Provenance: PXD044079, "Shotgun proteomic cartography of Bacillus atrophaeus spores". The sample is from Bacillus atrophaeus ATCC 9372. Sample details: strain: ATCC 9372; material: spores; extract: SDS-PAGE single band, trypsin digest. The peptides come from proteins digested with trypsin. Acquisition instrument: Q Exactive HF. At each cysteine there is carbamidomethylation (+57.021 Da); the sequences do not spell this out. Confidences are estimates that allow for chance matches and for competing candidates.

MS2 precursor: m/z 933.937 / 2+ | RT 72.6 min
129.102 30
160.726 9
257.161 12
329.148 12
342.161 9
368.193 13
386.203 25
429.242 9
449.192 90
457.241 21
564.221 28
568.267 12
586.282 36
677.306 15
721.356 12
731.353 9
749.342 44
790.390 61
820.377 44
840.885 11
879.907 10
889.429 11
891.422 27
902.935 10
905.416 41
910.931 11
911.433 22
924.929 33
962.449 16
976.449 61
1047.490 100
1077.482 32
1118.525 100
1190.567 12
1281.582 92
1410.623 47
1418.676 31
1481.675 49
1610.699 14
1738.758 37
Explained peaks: {"y11": 1118.525, "y10": 1047.490, "y12": 1281.582, "y4": 449.192, "y9": 976.449, "y7": 790.390, "y14": 1481.675, "y13": 1410.623, "b8": 820.377, "b7": 749.342, "y8": 905.416, "y17": 1738.758, "b6": 586.282, "precursor-H2O²⁺": 924.929, "b11": 1077.482, "b14": 1418.676, "y5": 564.221, "b9": 891.422, "b4": 386.203, "b5": 457.241, "b10": 962.449, "y6": 677.306, "y15": 1610.699, "b4-H2O": 368.193, "b3": 257.161, "internal-GAEA": 329.148, "b6-H2O": 568.267, "b12": 1190.567, "a5": 429.242}
Peptide call: KGAEAEYAAADIIDCGGR (0.99)
PTMs: only the fixed ones
Calculated monoisotopic mass: 1865.8578 Da
Bonds covered: 13 of 17
Species: Bacillus atrophaeus
Residues whose order the peaks leave open: G2-A3, C15-R18